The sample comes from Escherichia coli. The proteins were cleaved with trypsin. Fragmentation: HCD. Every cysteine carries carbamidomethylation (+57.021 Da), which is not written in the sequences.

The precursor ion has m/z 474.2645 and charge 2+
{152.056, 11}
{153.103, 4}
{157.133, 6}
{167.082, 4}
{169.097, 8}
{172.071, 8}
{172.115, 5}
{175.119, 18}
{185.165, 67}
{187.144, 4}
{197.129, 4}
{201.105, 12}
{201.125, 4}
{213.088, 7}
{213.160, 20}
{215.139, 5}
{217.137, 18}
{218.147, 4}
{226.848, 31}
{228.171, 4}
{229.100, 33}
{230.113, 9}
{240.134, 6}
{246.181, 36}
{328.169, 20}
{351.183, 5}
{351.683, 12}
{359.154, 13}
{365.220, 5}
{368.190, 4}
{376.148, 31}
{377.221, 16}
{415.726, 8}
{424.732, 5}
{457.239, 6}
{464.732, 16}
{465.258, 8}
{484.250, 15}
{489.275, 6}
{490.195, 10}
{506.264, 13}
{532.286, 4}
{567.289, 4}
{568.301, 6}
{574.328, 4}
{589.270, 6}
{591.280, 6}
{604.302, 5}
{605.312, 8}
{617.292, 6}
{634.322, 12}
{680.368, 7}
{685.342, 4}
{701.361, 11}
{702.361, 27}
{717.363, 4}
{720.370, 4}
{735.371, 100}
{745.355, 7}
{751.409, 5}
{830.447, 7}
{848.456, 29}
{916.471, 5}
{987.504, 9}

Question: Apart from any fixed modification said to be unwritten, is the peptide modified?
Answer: No.

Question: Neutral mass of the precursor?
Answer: With 1.00728 as the proton mass, (m/z − 1.00728) × 2 = 946.514 Da.

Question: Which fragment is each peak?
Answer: 246.181: y2 +VK, 377.221: y3 +M, 506.264: y4 +E, 634.322: y5 +Q, 735.371: y6 +T, 368.190: y6^2, 848.456: y7 +L, 424.732: y7^2, 213.160: b2 +VL, 228.171: y2-H2O, 617.292: y5-NH3, 717.363: y6-H2O, 830.447: y7-H2O, 415.726: y7-H2O^2, 185.165: a2, 465.258: prec-H2O^2, 187.144: internal LT-CO, 197.129: internal LT-H2O, 215.139: internal LT, 230.113: internal TQ, 359.154: internal TQE, 490.195: internal TQEM

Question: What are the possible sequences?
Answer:
- VLTQEMVK | 99%

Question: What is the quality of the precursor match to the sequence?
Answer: -1.4 ppm, based on a calculated m/z of 474.2652.